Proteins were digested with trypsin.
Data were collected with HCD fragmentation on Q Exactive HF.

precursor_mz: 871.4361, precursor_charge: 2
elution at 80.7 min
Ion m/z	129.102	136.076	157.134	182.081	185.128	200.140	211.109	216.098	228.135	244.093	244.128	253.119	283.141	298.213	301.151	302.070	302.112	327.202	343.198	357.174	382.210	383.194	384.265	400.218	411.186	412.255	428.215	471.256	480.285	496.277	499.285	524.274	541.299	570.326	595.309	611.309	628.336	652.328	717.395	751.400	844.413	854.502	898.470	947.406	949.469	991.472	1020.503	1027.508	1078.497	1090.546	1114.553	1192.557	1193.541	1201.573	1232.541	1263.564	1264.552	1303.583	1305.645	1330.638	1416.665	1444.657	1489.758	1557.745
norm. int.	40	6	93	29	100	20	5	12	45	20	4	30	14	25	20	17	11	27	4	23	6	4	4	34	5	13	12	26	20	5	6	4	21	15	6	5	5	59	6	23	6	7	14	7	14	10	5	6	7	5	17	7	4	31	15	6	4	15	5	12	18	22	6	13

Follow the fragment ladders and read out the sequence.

The precursor appears at m/z 871.4361 with charge 2+; its neutral mass is 1740.858 Da.

y series read C-terminus first; origin at water plus a proton (19.018):
y1 182.081: +163.063 = Y
y2 253.119: +71.038 = A
y4 480.285: +227.166 = a gap that fits K + V (order open)
y5 595.309: +115.024 = D
y6 652.328: +57.019 = G
y7 751.400: +99.072 = V
y8 898.470: +147.070 = F
y9 1027.508: +129.038 = E
y10 1114.553: +87.045 = S
y11 1201.573: +87.020 = S
y13 1444.657: +243.084 = a gap that fits D + Q, or E + N, or G + W (order open)
y14 1557.745: +113.088 = L/I
From: last y ion; to: whole peptide (MH+); difference: 184.12 = a gap that fits A + L/I (order open)

b ladder from the N-terminus, baseline proton = 1.007:
b2 185.128: +184.121 = a gap that fits A + L/I (order open)
b3 298.213: +113.085 = L/I
b4 412.255: +114.042 = N
b5 541.299: +129.044 = E
b6 628.336: +87.037 = S
b8 844.413: +216.077 = a gap that fits D + T, or E + S (order open)
b9 991.472: +147.059 = F
b10 1090.546: +99.074 = V
b? 1489.758: +399.212 = unidentified residues
Whole peptide (MH+, less water) minus the last b ion: 234.10 = a gap that fits A + Y, or F + S, or H + P (order open)

From these steps alone: [gap 184.121]LNESSEFVGD[gap 227.166]AY. L = Leu or Ile.

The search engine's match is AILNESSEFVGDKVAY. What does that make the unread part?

The gap of 184.121 is AI, calculated 184.121.
The gap of 227.166 is KV, calculated 227.163.
Whole peptide: calculated 1740.857 Da, measured 1740.858.

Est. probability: 0.99
Peaks accounted for:
imm(Y)	136.08
a2	157.13
y1	182.08
b2	185.13
LN-CO internal	200.14
NE-CO internal	216.10
LN internal	228.14
NE internal	244.09
DK internal	244.13
y2	253.12
b3	298.21
GDK internal	301.15
DKV internal	343.20
LNE internal	357.17
VGDK internal	400.22
b4	412.26
y4	480.29
b5-NH3	524.27
b5	541.30
y5	595.31
b6-NH3	611.31
b6	628.34
y6	652.33
y7	751.40
b8	844.41
y8	898.47
b9	991.47
y9	1027.51
b10	1090.55
y10	1114.55
y11	1201.57
y12	1330.64
y13	1444.66
b14	1489.76
y14	1557.75